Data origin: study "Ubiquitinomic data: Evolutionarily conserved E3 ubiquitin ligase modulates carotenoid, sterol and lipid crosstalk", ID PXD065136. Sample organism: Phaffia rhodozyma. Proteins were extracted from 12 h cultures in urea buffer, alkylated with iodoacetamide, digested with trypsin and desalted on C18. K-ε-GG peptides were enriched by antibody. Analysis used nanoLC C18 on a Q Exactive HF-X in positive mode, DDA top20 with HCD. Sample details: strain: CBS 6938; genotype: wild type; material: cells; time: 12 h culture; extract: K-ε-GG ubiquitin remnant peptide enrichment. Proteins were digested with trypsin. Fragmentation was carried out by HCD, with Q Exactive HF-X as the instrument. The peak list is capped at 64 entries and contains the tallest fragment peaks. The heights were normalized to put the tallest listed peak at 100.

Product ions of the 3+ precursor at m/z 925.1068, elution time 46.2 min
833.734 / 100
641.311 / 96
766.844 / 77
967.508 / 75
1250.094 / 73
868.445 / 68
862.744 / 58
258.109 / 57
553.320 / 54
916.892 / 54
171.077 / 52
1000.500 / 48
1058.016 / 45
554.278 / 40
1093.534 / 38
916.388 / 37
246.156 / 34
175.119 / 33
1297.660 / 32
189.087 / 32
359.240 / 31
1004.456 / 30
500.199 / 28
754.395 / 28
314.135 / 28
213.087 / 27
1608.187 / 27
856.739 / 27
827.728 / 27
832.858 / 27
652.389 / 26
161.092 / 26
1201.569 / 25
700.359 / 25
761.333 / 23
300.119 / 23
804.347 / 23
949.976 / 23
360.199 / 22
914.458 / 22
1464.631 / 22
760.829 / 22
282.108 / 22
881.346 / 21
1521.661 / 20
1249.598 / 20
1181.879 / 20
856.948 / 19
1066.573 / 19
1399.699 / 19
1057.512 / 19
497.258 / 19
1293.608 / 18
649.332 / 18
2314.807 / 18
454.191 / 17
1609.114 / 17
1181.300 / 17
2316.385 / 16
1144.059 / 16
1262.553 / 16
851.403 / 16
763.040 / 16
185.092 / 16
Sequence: TSSPDTADTADK[GG]ATGSSVVNLSGHANR, 0.99
Mods: a diglycine remnant of ubiquitin on K12 | Calculated monoisotopic mass: 2772.2911 Da | Intensity explained: 40% | Cleavages seen: 13 of 26 | Protein: Uncharacterized protein (A0A0F7SW48) | Location: 16-42 | Taxon: Phaffia rhodozyma | Neutral mass: 2772.299 Da | Residues the ladder does not order: T1-S2, P4-A7, D8-T14, G15-S17, A25-N26
Assignments:
833.734 / 100 (?)
641.311 / 96 (y6)
766.844 / 77 (?)
967.508 / 75 (y9)
1250.094 / 73 (?)
868.445 / 68 (y8)
862.744 / 58 (?)
258.109 / 57 (b3-H2O)
553.320 / 54 (?)
916.892 / 54 (?)
171.077 / 52 (b2-H2O)
1000.500 / 48 (?)
1058.016 / 45 (y20++ M+1)
554.278 / 40 (y5)
1093.534 / 38 (?)
916.388 / 37 (?)
246.156 / 34 (?)
175.119 / 33 (y1)
1297.660 / 32 (y13)
189.087 / 32 (b2)
359.240 / 31 (?)
1004.456 / 30 (?)
500.199 / 28 (internal PDTAD)
754.395 / 28 (y7)
314.135 / 28 (internal PDT)
213.087 / 27 (?)
1608.187 / 27 (?)
856.739 / 27 (?)
827.728 / 27 (?)
832.858 / 27 (?)
652.389 / 26 (?)
161.092 / 26 (a2)
1201.569 / 25 (?)
700.359 / 25 (?)
761.333 / 23 (?)
300.119 / 23 (internal SPD)
804.347 / 23 (?)
949.976 / 23 (?)
360.199 / 22 (y3)
914.458 / 22 (?)
1464.631 / 22 (?)
760.829 / 22 (?)
282.108 / 22 (internal SPD-H2O)
881.346 / 21 (?)
1521.661 / 20 (?)
1249.598 / 20 (y24++)
1181.879 / 20 (?)
856.948 / 19 (?)
1066.573 / 19 (y10)
1399.699 / 19 (?)
1057.512 / 19 (y20++)
497.258 / 19 (y4)
1293.608 / 18 (?)
649.332 / 18 (y13++)
2314.807 / 18 (?)
454.191 / 17 (?)
1609.114 / 17 (?)
1181.300 / 17 (?)
2316.385 / 16 (?)
1144.059 / 16 (?)
1262.553 / 16 (?)
851.403 / 16 (y8-NH3)
763.040 / 16 (?)
185.092 / 16 (?)